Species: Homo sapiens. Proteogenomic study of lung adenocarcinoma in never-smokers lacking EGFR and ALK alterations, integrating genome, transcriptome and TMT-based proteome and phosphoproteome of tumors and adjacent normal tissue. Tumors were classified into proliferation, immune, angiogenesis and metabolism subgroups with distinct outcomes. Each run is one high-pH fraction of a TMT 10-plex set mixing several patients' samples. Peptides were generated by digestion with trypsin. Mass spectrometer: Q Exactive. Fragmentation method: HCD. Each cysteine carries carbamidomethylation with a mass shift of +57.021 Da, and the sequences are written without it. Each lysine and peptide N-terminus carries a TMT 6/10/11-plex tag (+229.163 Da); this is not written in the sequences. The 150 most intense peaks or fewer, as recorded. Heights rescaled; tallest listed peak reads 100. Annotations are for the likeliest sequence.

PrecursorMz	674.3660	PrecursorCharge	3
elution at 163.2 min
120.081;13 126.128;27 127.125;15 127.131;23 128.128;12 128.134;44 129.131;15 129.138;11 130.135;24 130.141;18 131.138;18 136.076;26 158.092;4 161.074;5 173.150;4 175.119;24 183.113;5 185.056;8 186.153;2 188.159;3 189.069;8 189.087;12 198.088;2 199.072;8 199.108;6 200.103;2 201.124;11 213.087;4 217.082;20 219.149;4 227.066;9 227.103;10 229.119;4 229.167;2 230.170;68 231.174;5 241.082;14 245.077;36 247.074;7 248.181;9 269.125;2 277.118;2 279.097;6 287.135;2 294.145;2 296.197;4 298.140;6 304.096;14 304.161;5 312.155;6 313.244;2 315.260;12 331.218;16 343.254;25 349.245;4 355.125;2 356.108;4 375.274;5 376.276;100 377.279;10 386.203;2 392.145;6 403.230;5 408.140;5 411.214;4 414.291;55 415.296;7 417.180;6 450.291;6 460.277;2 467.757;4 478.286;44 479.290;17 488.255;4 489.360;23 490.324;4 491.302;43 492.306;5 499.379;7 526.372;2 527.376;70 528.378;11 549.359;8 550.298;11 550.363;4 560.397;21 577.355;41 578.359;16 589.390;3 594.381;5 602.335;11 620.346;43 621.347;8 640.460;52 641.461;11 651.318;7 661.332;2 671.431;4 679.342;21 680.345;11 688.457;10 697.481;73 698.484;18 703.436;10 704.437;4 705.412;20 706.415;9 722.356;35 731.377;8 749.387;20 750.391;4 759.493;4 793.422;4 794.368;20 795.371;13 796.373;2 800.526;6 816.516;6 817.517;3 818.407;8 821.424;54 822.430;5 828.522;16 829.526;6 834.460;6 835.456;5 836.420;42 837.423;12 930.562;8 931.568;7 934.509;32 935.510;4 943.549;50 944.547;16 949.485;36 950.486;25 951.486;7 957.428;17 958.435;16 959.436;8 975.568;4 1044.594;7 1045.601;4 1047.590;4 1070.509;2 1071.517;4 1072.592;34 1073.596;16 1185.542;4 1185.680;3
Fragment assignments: 126.128 tag reporter, 127.125 tag reporter, 127.131 tag reporter, 128.128 tag reporter, 128.134 tag reporter, 129.131 tag reporter, 129.138 tag reporter, 130.135 tag reporter, 130.141 tag reporter, 131.138 tag reporter, 161.074 internal GM-CO, 183.113 internal LS-H2O, 189.069 internal GM, 189.087 internal SE-CO, 199.072 internal SE-H2O, 201.124 internal LS, 217.082 internal SE, 227.066 internal DE-H2O, 230.170 intact tag, 231.174 intact tag isotope, 245.077 internal DE, 247.074 internal MD, 304.096 internal GMD, 315.260 a1, 343.254 b1, 376.276 y1, 377.279 y1 isotope, 414.291 b2, 415.296 b2 isotope, 417.180 internal LGMD, 491.302 y2, 492.306 y2 isotope, 499.379 a3, 527.376 b3, 528.378 b3 isotope, 602.335 y3-H2O, 620.346 y3, 621.347 y3 isotope, 640.460 b4, 641.461 b4 isotope, 697.481 b5, 698.484 b5 isotope, 731.377 y4-H2O, 749.387 y4, 750.391 y4 isotope, 800.526 a6, 818.407 y5-H2O, 828.522 b6, 829.526 b6 isotope, 836.420 y5, 837.423 y5 isotope, 943.549 b7, 944.547 b7 isotope, 1044.594 a8, 1045.601 a8 isotope, 1072.592 b8, 1073.596 b8 isotope, 1185.680 b9
Top hit: IAILGMDELSEEDK
Assignment confidence: very strong, 99%
Elemental formula: C82[13C]8H151N17[15N]2O30S | Monoisotopic mass: 2020.0804 Da | Matched intensity: 58% | Bonds covered: 13 of 13 | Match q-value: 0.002 | From protein: ATP synthase F(1) complex subunit beta, mitochondrial (ATP5F1B, P06576) | Protein positions: 438-451 | Organism: Homo sapiens | Precursor neutral mass: 2020.076 Da | Termini: one end was not made by the enzyme | Residues whose order the peaks leave open: none